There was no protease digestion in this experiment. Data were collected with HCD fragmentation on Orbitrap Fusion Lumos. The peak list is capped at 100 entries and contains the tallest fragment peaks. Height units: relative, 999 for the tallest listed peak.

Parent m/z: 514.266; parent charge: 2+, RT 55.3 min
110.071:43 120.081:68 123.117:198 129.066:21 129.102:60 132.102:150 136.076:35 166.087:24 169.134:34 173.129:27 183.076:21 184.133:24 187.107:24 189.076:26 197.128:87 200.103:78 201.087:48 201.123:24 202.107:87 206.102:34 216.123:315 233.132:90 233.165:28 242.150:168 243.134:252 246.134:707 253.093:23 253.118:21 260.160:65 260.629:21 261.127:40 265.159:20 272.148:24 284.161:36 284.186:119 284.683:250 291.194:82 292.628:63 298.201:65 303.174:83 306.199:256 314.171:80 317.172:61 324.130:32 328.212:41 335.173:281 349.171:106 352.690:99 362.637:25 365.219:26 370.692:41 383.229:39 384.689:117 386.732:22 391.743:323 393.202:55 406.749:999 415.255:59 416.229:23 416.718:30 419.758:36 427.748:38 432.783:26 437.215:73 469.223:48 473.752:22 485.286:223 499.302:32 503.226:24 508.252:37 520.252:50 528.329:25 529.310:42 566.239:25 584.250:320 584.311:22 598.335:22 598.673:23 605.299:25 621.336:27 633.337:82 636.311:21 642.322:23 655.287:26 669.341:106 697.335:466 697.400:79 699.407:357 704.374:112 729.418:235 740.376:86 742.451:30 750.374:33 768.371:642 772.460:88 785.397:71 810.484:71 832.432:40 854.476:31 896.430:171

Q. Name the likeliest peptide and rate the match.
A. M(ox)LAHDIAQL
Certainty: very strong

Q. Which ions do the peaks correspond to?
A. y1 = 132.102 | y2 = 260.160 | b2 = 261.127 | b4 = 469.223 | b5 = 584.250 | b5²⁺ = 292.628 | b6 = 697.335 | b6²⁺ = 349.171 | b7 = 768.371 | b7²⁺ = 384.689 | b8 = 896.430 | y2-H2O = 242.150 | y2-NH3 = 243.134 | y3-NH3 = 314.171 | b2-CH4SO = 197.128 | b5-CH4SO = 520.252 | b5-H2O = 566.239 | b6-CH4SO = 633.337 | b7-CH4SO = 704.374 | b8-CH4SO = 832.432 | a2 = 233.132 | a6 = 669.341 | a7 = 740.376 | internal AHD = 324.130 | internal LAHD = 437.215 | imm. H = 110.071

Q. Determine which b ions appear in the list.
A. b2, b4, b5, b6, b7 and b8.

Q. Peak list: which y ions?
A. y1 and y2.

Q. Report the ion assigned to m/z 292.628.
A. m/z 292.628 = b5²⁺; the first 5 residues (MLAHD), charge 2+.